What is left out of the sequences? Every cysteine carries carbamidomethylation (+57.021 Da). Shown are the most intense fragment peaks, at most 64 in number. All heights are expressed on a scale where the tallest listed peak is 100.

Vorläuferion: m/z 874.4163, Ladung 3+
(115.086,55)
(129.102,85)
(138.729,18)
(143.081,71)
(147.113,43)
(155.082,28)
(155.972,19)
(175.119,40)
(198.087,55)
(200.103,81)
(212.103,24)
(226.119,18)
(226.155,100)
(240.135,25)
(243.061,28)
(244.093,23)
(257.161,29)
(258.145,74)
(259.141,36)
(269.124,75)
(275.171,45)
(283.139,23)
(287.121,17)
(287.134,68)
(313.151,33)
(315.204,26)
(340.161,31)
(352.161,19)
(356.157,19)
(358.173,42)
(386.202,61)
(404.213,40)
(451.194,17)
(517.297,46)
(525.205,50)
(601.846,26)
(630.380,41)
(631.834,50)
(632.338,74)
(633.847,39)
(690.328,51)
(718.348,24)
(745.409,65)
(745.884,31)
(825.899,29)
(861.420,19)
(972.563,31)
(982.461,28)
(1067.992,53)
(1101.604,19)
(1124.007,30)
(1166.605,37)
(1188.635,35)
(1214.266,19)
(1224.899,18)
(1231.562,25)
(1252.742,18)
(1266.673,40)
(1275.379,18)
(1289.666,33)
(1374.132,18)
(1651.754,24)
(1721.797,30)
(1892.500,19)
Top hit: AAGSAQGNNQACNSTSEVKDLLEQK at M+1
Assignment confidence: fairly high, 90%
Elemental formula: C104H174N34O43S
Protein's organism: Homo sapiens
Order taken from the database: G7-N8, N9-Q10, N13-T15, V18-K19
Fragment assignments: 129.10: y1-H2O; 200.10: b3; 269.12: b4-H2O; 258.15: y2-NH3; 143.08: b2; 287.13: b4; 745.41: y6; 386.20: y3-H2O; 115.09: a2; 1067.99: y19^2+; 517.30: y4; 275.17: y2; 147.11: y1; 358.17: b5; 630.38: y5; 404.21: y3; 259.14: a4; 1188.64: y10; 340.16: b5-H2O; 745.88: y13^2+; 972.56: y8; 825.90: y14^2+; 257.16: y2-H2O; 982.46: y17^2+; 1101.60: y9; 861.42: y15^2+

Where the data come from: Derived from Homo sapiens. Digestion enzyme: trypsin. Fragmentation method: HCD.